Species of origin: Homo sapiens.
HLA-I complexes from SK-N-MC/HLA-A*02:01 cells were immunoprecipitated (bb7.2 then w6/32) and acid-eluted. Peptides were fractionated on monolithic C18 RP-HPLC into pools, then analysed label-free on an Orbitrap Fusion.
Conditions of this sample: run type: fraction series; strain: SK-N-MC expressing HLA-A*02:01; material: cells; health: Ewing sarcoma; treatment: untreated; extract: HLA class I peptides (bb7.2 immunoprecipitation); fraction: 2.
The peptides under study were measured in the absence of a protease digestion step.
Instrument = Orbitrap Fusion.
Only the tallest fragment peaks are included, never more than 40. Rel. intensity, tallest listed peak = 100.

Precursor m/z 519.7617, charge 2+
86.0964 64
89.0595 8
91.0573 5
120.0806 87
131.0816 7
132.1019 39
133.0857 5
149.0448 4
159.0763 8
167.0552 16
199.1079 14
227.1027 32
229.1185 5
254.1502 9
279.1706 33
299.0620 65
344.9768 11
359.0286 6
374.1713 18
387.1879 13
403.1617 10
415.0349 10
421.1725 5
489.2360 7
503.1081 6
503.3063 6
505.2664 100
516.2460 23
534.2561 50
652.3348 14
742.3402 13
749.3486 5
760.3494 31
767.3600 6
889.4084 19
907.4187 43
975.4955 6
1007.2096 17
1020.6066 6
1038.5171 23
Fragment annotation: 132.1019: y1+, 279.1706: y2+, 505.2664: y4+, 652.3348: y5+, 767.3600: y6+, 159.0763: b2+, 387.1879: b4+, 534.2561: b5+, 760.3494: b7+, 907.4187: b8+, 749.3486: y6-H2O+, 254.1502: b3-H2O+, 516.2460: b5-H2O+, 742.3402: b7-H2O+, 889.4084: b8-H2O+, 131.0816: a2+, 1038.5171: p+, 199.1079: int PE-CO, 227.1027: int PE, 229.1185: int ID, 374.1713: int FPE, 86.0964: Imm-L/I, 120.0806: Imm-F
Proposed sequence: GTIDFPEFL - high, 99%
Mods: none | Chemical formula: C50H71N9O15 | Calculated monoisotopic mass: 1037.5070 Da | Error: +1.8 ppm | Bond coverage: 6 of 8 | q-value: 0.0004 | From protein: Calmodulin-1 (CALM1, P0DP23) | Protein positions: 62-70 | Protein's organism: Homo sapiens | Precursor neutral mass: 1037.509 Da